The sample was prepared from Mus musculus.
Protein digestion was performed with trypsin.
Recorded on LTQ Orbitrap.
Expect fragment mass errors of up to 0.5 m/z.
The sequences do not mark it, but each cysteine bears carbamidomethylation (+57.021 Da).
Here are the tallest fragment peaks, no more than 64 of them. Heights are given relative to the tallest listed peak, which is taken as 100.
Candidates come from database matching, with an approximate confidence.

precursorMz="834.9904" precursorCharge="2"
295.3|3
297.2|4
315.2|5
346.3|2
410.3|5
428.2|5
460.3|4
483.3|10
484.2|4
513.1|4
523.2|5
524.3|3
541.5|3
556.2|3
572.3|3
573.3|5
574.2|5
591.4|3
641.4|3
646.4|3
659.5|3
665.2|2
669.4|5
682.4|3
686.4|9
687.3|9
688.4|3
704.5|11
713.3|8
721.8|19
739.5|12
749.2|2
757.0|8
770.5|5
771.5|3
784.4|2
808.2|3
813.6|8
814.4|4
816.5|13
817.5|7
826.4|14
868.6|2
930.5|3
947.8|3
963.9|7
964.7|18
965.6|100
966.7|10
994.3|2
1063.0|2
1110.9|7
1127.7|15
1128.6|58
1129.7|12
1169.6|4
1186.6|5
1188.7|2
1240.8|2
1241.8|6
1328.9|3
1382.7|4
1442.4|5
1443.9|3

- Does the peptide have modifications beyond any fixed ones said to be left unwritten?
  Yes. To be listed: a heavy SILAC label on K14 and a heavy SILAC label on K15.

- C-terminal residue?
  K, that is, lysine.

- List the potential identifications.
  LINSLYPEGQAPVK(+6.02)K(+6.02)
Posterior probability: 99%

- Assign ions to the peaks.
  410.3 = b4-H2O, 428.2 = b4, 483.3 = y4 or y9(2+), 682.4 = y6, 686.4 = b6-H2O, 704.5 = b6, 721.8 = y13(2+), 739.5 = y7, 784.4 = b7-NH3, 868.6 = y8, 930.5 = b8, 965.6 = y9, 966.7 = y9 isotope, 1128.6 = y10, 1129.7 = y10 isotope, 1169.6 = b11-NH3, 1186.6 = b11, 1241.8 = y11, 1328.9 = y12, 1382.7 = b13

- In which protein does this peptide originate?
  Transgelin-2 (Tagln2, Q9WVA4), residues 65 to 79.